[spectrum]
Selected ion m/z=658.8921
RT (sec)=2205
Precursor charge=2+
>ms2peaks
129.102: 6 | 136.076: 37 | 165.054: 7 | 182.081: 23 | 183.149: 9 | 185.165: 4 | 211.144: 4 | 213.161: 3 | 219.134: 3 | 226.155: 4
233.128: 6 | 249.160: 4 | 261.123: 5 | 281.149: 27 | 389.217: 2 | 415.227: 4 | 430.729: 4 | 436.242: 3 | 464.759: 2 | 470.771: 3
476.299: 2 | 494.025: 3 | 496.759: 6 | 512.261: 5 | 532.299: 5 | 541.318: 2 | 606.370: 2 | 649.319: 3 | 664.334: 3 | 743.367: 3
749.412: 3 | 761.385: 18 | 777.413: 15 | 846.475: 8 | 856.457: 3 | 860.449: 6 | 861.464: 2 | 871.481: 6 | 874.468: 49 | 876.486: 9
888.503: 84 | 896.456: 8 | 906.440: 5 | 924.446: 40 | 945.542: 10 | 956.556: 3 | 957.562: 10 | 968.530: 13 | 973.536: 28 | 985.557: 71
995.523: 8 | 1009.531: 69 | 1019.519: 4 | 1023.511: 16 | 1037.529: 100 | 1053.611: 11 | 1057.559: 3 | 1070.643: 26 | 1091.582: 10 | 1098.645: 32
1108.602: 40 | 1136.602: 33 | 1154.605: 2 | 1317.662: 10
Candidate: KPIHALNNPIIS
Confidence: secure, 98%
Modified residues: none; Formula: C60H101N17O16; Calculated monoisotopic mass: 1315.7612 Da; Precursor mass error: +6.4 ppm; Bonds covered: 6 of 11; Protein match: Mechanosensitive cation channel TMEM63A (TMEM63A, O94886); Protein positions: 453-464; Taxon: Homo sapiens; Neutral mass: 1315.770 Da; Residues the ladder does not order: K1-P2, I3-H4, A5-N8
Labelled peaks: {"y2": 219.134, "b2": 226.155, "b4": 476.299, "b8": 888.503, "b9": 985.557, "b10": 1098.645, "b11++": 606.370, "b8-NH3": 871.481, "b8-NH3++": 436.242, "b9-NH3": 968.530, "b10-NH3++": 541.318, "a9": 957.562, "a10": 1070.643}
Probable co-eluting peptide: YPKKEDYIVY [z=2] - y1 182.081, b2 261.123, y2 281.149, b3 389.217, b6 761.385, b7 924.446, b8 1037.529, y8 1057.559, b9 1136.602, y9 1154.605

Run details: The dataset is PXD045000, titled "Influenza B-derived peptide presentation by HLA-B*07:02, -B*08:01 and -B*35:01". The biological source of the sample is Homo sapiens. Experimental condition: strain: C1R.B*35:01; material: B-lymphoblastoid cells; genotype: transfected with HLA-B*35:01; treatment: uninfected; extract: HLA class I peptides immunopurified with W6/32 antibody; fraction: pool 7. Enzyme: none (no digestion step). Source instrument: Q Exactive.